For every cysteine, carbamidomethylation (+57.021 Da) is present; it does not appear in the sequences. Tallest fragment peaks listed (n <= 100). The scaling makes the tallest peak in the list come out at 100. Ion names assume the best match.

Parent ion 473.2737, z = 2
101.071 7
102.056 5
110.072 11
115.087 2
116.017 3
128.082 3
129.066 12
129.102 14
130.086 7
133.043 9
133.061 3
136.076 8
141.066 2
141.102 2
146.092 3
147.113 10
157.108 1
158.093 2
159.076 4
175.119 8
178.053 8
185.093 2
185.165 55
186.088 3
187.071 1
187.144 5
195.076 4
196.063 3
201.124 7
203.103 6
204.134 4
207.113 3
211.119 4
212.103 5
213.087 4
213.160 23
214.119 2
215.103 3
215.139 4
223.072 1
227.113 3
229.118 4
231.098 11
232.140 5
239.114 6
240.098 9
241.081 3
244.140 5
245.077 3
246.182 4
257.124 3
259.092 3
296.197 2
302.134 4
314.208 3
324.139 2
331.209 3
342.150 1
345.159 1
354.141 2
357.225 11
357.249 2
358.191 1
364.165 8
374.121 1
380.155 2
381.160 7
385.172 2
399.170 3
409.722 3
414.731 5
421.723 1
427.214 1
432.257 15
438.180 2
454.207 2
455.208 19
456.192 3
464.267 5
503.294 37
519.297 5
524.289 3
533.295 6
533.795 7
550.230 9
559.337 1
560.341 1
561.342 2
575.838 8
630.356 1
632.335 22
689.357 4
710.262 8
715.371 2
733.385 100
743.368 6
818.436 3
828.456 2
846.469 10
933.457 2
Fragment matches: 175.119 y1+ +R, 232.140 y2+ +G, 331.209 y3+ +V, 432.257 y4+ +T, 503.294 y5+ +A, 632.335 y6+ +E, 733.385 y7+ +T, 846.469 y8+ +L, 213.160 b2+ +VL, 314.208 b3+ +T, 157.108 y1-H2O+, 158.093 y1-NH3+, 715.371 y7-H2O+, 358.191 y7-H2O++, 828.456 y8-H2O+, 414.731 y8-H2O++, 296.197 b3-H2O+, 185.165 a2+, 464.267 prec-H2O++, 187.144 LT-CO internal, 201.124 TV internal, 203.103 TE-CO internal, 213.087 TE-H2O internal, 215.139 LT internal, 231.098 TE internal, 302.134 TEA internal, 102.056 imm E
Candidate: VLTEATVGR (very strong)
Calculated mass: 944.5291 Da
Precursor mass error: +4.0 ppm
Cleavages seen: 8 of 8
Protein: Zinc finger protein 251 (ZNF251, Q9BRH9)
Position in protein: 164-172
Precursor neutral mass: 944.533 Da

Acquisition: Sample species: Homo sapiens. Sample conditions: strain: U2OS; material: cells; method: Q Exactive HF. Enzyme: trypsin. The technique used to fragment the peptides was HCD.